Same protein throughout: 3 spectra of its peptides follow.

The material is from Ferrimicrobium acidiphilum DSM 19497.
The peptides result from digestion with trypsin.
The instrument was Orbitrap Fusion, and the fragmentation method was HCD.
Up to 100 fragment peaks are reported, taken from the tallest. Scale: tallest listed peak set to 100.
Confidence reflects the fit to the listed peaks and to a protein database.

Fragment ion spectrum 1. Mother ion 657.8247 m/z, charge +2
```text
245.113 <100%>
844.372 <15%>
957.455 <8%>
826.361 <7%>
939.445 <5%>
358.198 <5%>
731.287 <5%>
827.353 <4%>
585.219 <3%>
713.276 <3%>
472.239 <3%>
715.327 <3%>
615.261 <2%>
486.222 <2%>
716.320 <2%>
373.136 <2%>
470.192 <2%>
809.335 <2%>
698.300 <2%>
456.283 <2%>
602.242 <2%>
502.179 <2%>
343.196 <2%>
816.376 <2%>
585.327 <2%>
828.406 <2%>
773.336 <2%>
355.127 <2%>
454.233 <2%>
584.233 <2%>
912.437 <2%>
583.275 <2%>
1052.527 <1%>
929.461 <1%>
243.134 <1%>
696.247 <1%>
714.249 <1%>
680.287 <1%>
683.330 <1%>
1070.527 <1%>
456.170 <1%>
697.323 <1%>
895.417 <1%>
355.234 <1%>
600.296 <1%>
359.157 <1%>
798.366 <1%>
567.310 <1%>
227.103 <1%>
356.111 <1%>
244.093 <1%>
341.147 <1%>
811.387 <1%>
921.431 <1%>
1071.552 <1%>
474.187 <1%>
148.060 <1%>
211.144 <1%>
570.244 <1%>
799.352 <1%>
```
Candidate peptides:
1. IEDQETGAILPE: 0.99
Labelled peaks: y1 148.060, int(LP) 211.144, y2-H2O 227.103, b2 243.134, int(DQ) 244.093, y2 245.113, int(QET-H2O) 341.147, int(TGAI) 343.196, int(EDQ-H2O) 355.127, int(GAIL) 355.234, y3 358.198, int(QET) 359.157, int(EDQ) 373.136, int(DQET) 474.187, b4 486.222, int(EDQE) 502.179, b5 615.261, b6-H2O 698.300, b6 716.320, b7 773.336, a8 816.376, b8-H2O 826.361, b8-NH3 827.353, b8 844.372, a9 929.461, b9-H2O 939.445, b9 957.455, b10-H2O 1052.527, b10 1070.527

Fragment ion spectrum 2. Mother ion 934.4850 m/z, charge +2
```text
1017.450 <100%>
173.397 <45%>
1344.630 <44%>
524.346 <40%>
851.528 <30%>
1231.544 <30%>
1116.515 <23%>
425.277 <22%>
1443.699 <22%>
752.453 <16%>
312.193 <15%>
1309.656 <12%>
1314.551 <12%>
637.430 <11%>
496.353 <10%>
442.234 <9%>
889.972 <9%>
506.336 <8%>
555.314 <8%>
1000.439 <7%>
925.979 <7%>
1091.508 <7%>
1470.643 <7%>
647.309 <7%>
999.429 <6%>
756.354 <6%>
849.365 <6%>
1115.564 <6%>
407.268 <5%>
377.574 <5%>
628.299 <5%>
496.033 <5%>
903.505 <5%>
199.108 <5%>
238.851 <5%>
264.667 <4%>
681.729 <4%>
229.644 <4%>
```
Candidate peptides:
1. TPLLVIDVPASDEKQGDA: 0.99
Labelled peaks: b2 199.108, b3 312.193, b4-H2O 407.268, b4 425.277, a5 496.353, b5-H2O 506.336, b5 524.346, int(PASDEK) 628.299, b6 637.430, b7 752.453, y8 849.365, b8 851.528, b17++ 889.972, precursor-NH3++ 925.979, y10 1017.450, y11 1116.515, y12 1231.544, y13 1344.630, y14 1443.699

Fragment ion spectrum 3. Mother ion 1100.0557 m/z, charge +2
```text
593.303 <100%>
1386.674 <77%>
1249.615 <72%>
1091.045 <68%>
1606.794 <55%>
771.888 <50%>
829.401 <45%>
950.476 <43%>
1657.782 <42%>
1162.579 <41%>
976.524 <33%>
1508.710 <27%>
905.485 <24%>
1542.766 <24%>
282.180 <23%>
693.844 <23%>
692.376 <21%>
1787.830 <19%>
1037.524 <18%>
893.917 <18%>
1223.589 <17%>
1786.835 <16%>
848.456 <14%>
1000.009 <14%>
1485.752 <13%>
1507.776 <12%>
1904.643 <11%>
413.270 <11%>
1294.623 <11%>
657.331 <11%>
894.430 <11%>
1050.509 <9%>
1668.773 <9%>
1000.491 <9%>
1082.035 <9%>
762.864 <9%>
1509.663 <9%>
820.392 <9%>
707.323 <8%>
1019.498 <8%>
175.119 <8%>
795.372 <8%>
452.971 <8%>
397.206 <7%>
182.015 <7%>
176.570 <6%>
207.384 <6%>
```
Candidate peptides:
1. VTVLEN(deam)GVHSGEAGGVVPSSFR: 0.99
Labelled peaks: y1 175.119, b3-H2O 282.180, b4 413.270, y5 593.303, y6 692.376, y14++ 693.844, y16++ 771.888, y17-H2O++ 820.392, y17++ 829.401, y8 848.456, y18++ 893.917, y9 905.485, b9 950.476, y10 976.524, y20++ 1000.009, b10-H2O 1019.498, b10 1037.524, y21++ 1050.509, precursor-H2O++ 1091.045, y12 1162.579, b12 1223.589, y13 1249.615, b13 1294.623, y14 1386.674, y15 1485.752, y16 1542.766, b17 1606.794, y17 1657.782, y18 1786.835, y18 13C 1787.830

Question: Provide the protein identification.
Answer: Peptidase M20 dimerisation domain-containing protein (FEAC_27960, A0A0D8FQP2).

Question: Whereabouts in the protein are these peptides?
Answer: TPLLVIDVPASDEKQGDA (73-90), VTVLENGVHSGEAGGVVPSSFR (215-236), IEDQETGAILPE (245-256).

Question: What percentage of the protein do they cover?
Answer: Coverage: 52 of 468 residues, 11%.